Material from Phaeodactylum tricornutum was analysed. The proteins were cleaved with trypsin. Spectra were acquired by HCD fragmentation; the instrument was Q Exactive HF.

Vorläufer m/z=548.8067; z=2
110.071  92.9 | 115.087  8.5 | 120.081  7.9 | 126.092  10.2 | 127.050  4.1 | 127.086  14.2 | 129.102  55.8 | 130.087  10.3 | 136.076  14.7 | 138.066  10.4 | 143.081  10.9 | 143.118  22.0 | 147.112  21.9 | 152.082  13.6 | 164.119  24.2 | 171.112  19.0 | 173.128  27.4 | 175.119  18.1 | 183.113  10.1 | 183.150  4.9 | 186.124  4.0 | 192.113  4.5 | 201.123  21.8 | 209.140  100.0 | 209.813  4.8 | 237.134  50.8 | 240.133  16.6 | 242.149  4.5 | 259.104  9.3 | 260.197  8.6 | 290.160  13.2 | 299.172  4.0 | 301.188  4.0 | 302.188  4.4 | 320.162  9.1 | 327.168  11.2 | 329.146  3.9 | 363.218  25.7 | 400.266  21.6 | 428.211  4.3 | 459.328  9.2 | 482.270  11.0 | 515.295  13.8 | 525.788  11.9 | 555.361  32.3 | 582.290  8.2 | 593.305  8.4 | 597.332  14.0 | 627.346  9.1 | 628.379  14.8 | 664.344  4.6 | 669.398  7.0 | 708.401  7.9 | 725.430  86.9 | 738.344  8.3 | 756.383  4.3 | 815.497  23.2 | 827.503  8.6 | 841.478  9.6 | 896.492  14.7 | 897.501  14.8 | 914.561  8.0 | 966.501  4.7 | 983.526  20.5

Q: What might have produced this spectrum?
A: LSGNPLDRPK (almost certain)

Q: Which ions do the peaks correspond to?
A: [(129.102, "y1-H2O"), (130.087, "y1-NH3"), (147.112, "y1"), (173.128, "a2"), (183.113, "b2-H2O"), (201.123, "b2"), (240.133, "b3-H2O"), (259.104, "internal SGN"), (363.218, "y6++"), (400.266, "y3"), (482.270, "internal PLDR"), (515.295, "y4"), (628.379, "y5"), (708.401, "y6-NH3"), (725.430, "y6"), (896.492, "y8"), (897.501, "y8 isotope"), (966.501, "y9-NH3"), (983.526, "y9")]

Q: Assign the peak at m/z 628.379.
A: You are looking at y5 at m/z 628.379, which corresponds to the last 5 residues (LDRPK), charge 1+.